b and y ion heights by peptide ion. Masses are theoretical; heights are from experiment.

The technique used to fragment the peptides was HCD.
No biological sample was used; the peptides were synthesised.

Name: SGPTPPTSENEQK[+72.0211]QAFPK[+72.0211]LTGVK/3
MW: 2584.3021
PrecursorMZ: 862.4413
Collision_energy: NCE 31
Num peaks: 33
145.0608 2 b2
147.1128 16 y1
242.1135 7 b3
246.1812 3 y2
303.2027 6 y3
343.1612 31 b4
404.2504 25 y4
407.7553 21 y7++
440.2140 4 b5
481.2895 8 y8++
517.3344 6 y5
537.2667 5 b6
638.3144 5 b7
713.3282 2 b13++
717.4505 1 y6
725.3464 3 b8
777.3575 4 b14++
812.8761 1 b15++
814.5033 100 y7
854.3890 4 b9
866.4674 2 y14++
886.4103 3 b16++
961.5717 33 y8
968.4319 1 b10
1032.6088 29 y9
1097.4746 4 b11
1122.0813 13 y19++
1160.6674 12 y10
1170.5713 3 b21++
1225.5331 4 b12
1249.6423 1 y22++
1360.7834 3 y11
1425.6492 1 b13

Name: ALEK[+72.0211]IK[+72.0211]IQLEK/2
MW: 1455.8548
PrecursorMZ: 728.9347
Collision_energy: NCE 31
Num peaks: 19
147.1128 83 y1
185.1284 89 b2
276.1554 33 y2
314.1711 32 b3
389.2395 35 y3
415.7527 1 y6++
514.2871 32 b4
517.2980 49 y4
591.3607 2 b9++
627.3712 25 b5
630.3821 48 y5
693.4161 1 y10++
827.4873 10 b6
830.4982 100 y6
940.5714 4 b7
943.5823 62 y7
1143.6984 22 y8
1181.7140 2 b9
1272.7410 18 y9

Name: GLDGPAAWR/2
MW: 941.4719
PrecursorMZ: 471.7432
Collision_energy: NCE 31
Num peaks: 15
171.1128 79 b2
175.1190 68 y1
286.1397 10 b3
300.6663 27 y5++
329.1770 7 y6++
343.1612 7 b4
361.1983 24 y2
432.2354 19 y3
440.2140 1 b5
503.2725 13 y4
582.2882 1 b7
600.3253 74 y5
657.3467 98 y6
768.3675 2 b8
772.3737 100 y7

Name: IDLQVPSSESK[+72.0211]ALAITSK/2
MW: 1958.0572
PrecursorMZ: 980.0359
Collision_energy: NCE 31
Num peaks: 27
147.1128 8 y1
229.1183 31 b2
234.1448 5 y2
335.1925 17 y3
342.2024 27 b3
448.2766 11 y4
470.2609 41 b4
519.3137 8 y5
569.3293 20 b5
632.3978 8 y6
664.3406 1 b12++
666.3821 2 b6
695.8748 11 y13++
703.4349 7 y7
745.4091 8 y14++
756.4012 1 b14++
809.4384 1 y15++
903.5510 3 y8
923.4938 2 y17++
969.4888 1 b9
990.5830 3 y9
1119.6256 1 y10
1206.6576 2 y11
1293.6897 7 y12
1327.6740 1 b12
1390.7424 100 y13
1489.8108 13 y14

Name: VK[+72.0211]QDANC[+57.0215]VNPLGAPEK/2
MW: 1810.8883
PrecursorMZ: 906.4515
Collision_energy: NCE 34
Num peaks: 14
147.1128 16 y1
276.1554 7 y2
300.1918 68 b2
373.2082 100 y3
428.2504 8 b3
444.2453 23 y4
501.2667 39 y5
543.2773 8 b4
614.3508 4 y6
711.4036 83 y7
728.3574 3 b6
756.8592 3 y14++
825.4465 38 y8
924.5149 17 y9

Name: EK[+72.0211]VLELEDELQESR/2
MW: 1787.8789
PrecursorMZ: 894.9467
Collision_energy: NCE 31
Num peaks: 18
175.1190 22 y1
262.1510 23 y2
330.1660 100 b2
391.1936 7 y3
429.2344 50 b3
519.2521 24 y4
542.3184 13 b4
624.2911 1 y10++
632.3362 24 y5
671.3610 8 b5
761.3788 22 y6
784.4451 3 b6
876.4058 25 y7
1005.4484 47 y8
1118.5323 82 y9
1247.5750 57 y10
1360.6591 70 y11
1459.7275 38 y12

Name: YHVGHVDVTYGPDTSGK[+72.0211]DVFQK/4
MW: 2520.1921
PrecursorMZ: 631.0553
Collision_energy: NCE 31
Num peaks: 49
147.1128 80 y1
229.1133 54 b4++
275.1714 32 y2
297.6428 7 b5++
301.1295 61 b2
303.1522 6 b8+++
347.1770 11 b6++
361.1890 6 y9+++
400.1979 75 b3
404.6905 40 b7++
418.7292 9 y6++
422.2398 62 y3
447.2400 5 y7++
454.2247 6 b8++
457.2194 7 b4
480.8896 2 b13+++
504.7485 3 b9++
505.2438 56 y13+++
521.3082 22 y4
541.2798 15 y9++
586.2802 36 b10++
594.2783 26 b5
598.7933 2 y10++
614.7909 89 b11++
629.2953 26 b17+++
636.3351 81 y5
643.3143 6 y17+++
647.3197 9 y11++
663.3173 12 b12++
693.3467 22 b6
700.6605 2 b19+++
720.8307 2 b13++
757.3621 4 y13++
771.3546 22 b14++
808.3737 14 b7
836.4512 22 y6
843.3813 63 b16++
893.4727 100 y7
907.4421 35 b8
964.4678 13 y17++
980.5048 20 y8
1000.9529 2 b18++
1008.4897 21 b9
1061.5081 3 y19++
1081.5524 1 y9
1171.5531 24 b10
1196.5793 10 y10
1228.5746 15 b11
1350.6536 2 y12

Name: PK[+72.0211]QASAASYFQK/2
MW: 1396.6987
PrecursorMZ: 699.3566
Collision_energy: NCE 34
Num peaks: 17
147.1128 52 y1
275.1714 22 y2
298.1761 100 b2
422.2398 37 y3
497.2718 21 b4
584.3038 7 b5
585.3031 24 y4
650.8303 15 y11++
672.3351 22 y5
743.3723 16 y6
813.4101 10 b8
814.4094 17 y7
901.4414 36 y8
972.4785 55 y9
1100.5371 37 y10
1123.5419 8 b10
1300.6532 11 y11